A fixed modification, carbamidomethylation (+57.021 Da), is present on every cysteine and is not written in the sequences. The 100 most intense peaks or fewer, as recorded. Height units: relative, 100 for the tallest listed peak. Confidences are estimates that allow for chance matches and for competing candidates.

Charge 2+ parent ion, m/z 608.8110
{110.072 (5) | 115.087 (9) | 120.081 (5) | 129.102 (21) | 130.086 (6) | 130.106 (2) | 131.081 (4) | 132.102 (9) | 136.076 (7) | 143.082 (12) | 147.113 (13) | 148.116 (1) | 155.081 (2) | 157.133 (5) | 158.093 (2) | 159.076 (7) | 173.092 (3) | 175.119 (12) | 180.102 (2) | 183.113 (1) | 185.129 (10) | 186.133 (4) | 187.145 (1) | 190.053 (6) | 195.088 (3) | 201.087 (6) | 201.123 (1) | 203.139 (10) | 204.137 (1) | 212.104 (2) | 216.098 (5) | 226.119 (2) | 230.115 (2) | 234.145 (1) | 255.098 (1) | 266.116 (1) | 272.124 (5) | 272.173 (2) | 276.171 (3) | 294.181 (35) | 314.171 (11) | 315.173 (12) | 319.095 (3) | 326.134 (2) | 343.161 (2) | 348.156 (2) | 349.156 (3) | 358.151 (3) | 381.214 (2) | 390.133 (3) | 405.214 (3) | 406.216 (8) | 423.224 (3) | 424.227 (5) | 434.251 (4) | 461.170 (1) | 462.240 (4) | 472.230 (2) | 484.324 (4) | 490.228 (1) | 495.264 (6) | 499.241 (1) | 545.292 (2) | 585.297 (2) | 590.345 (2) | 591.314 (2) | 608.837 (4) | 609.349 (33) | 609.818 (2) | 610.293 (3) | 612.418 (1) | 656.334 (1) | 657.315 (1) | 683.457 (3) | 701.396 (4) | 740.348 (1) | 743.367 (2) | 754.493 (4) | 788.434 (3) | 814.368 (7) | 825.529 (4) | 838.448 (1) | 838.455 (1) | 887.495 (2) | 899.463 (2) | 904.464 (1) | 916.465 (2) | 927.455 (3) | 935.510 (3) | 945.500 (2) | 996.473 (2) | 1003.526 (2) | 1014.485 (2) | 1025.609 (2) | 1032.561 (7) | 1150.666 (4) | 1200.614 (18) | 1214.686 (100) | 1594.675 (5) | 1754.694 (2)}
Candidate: AAEANKDNLSAL, 0.90
Formula: C50H85N15O20
Monoisotopic mass: 1215.6095 Da
Mass error: -1.7 ppm
Bond coverage: 8 of 11
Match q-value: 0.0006
Protein: Glycine cleavage system P protein (LOC100845191, I1HQW3)
Species: Brachypodium distachyon
Specificity: one end was not made by the enzyme
Annotation: 115.087: a_2, 132.102: y_1, 143.082: b_2, 185.129: y_2-H2O, 203.139: y_2, 272.124: b_3, 343.161: b_4, 585.297: b_6, 814.368: b_8, 899.463: a_9, 927.455: b_9, 945.500: y_9, 996.473: b_10-H2O, 1014.485: b_10

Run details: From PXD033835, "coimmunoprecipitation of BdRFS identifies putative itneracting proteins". Species of origin: Brachypodium distachyon. The study looks for proteins that interact with the Brachypodium distachyon Regulator of Stress and Flowering protein (BdRFS) in healthy leaf tissue. An N-terminally His-SUMO-tagged BdRFS, truncated by its first 45 residues to make it soluble, was used as bait for co-immunoprecipitation, and the eluted proteins were identified by LC-MS/MS. Protease for the digest: trypsin. Run on Q Exactive HF. Processing: isotope clusters collapsed and converted to charge 1; other peaks left as measured.